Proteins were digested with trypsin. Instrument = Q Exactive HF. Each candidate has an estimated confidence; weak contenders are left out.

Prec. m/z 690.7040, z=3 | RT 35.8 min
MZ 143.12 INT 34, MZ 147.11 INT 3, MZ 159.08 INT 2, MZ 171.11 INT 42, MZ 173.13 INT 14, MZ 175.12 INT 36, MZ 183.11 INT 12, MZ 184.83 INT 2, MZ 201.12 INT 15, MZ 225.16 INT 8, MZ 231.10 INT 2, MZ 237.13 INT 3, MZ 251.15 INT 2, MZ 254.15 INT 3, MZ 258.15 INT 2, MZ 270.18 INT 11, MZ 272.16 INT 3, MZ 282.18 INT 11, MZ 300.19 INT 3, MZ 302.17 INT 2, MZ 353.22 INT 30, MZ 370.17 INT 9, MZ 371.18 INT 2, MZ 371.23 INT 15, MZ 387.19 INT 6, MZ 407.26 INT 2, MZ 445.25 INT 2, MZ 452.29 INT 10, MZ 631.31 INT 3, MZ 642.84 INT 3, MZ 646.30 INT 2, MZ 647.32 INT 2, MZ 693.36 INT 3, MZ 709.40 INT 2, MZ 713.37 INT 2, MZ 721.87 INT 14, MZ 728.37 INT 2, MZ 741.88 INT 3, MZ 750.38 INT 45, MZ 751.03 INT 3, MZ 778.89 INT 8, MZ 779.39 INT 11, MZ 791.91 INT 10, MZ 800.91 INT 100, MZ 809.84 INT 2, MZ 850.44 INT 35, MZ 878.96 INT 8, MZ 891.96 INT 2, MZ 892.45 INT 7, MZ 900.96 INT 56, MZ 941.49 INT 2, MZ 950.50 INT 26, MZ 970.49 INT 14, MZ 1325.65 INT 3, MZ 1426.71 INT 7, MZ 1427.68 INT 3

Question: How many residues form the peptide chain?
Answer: The peptide has 21 residues.

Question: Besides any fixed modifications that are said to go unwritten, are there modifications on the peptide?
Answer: None.

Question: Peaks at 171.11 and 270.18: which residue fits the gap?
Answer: Subtraction gives 99.07, which matches the residue mass of valine (V) (99.07).

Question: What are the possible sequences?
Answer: AVVTVTGGTGTRPVQTGTPDR
Est. probability: 0.99

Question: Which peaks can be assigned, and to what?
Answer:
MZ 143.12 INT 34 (a2), MZ 147.11 INT 3 (unassigned), MZ 159.08 INT 2 (int TG), MZ 171.11 INT 42 (b2), MZ 173.13 INT 14 (int VT-28), MZ 175.12 INT 36 (y1), MZ 183.11 INT 12 (int VT-18), MZ 184.83 INT 2 (unassigned), MZ 201.12 INT 15 (int VT), MZ 225.16 INT 8 (unassigned), MZ 231.10 INT 2 (unassigned), MZ 237.13 INT 3 (unassigned), MZ 251.15 INT 2 (unassigned), MZ 254.15 INT 3 (unassigned), MZ 258.15 INT 2 (int VTG), MZ 270.18 INT 11 (b3), MZ 272.16 INT 3 (unassigned), MZ 282.18 INT 11 (int VVT-18), MZ 300.19 INT 3 (int VVT), MZ 302.17 INT 2 (int TVT), MZ 353.22 INT 30 (b4-18), MZ 370.17 INT 9 (y3-17), MZ 371.18 INT 2 (unassigned), MZ 371.23 INT 15 (b4), MZ 387.19 INT 6 (y3), MZ 407.26 INT 2 (unassigned), MZ 445.25 INT 2 (unassigned), MZ 452.29 INT 10 (b5-18), MZ 631.31 INT 3 (unassigned), MZ 642.84 INT 3 (y12^2), MZ 646.30 INT 2 (unassigned), MZ 647.32 INT 2 (unassigned), MZ 693.36 INT 3 (y13^2), MZ 709.40 INT 2 (unassigned), MZ 713.37 INT 2 (unassigned), MZ 721.87 INT 14 (y14^2), MZ 728.37 INT 2 (unassigned), MZ 741.88 INT 3 (y15-17^2), MZ 750.38 INT 45 (y15^2), MZ 751.03 INT 3 (unassigned), MZ 778.89 INT 8 (unassigned), MZ 779.39 INT 11 (unassigned), MZ 791.91 INT 10 (y16-18^2), MZ 800.91 INT 100 (y16^2), MZ 809.84 INT 2 (unassigned), MZ 850.44 INT 35 (y17^2), MZ 878.96 INT 8 (unassigned), MZ 891.96 INT 2 (y18-18^2), MZ 892.45 INT 7 (y18-17^2), MZ 900.96 INT 56 (y18^2), MZ 941.49 INT 2 (y19-18^2), MZ 950.50 INT 26 (y19^2), MZ 970.49 INT 14 (y9), MZ 1325.65 INT 3 (unassigned), MZ 1426.71 INT 7 (unassigned), MZ 1427.68 INT 3 (unassigned)

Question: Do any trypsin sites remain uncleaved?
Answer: There are none.

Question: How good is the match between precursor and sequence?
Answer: Theoretical m/z = 690.7028, thus error = +1.8 ppm.

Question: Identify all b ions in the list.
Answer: b2, b3 and b4.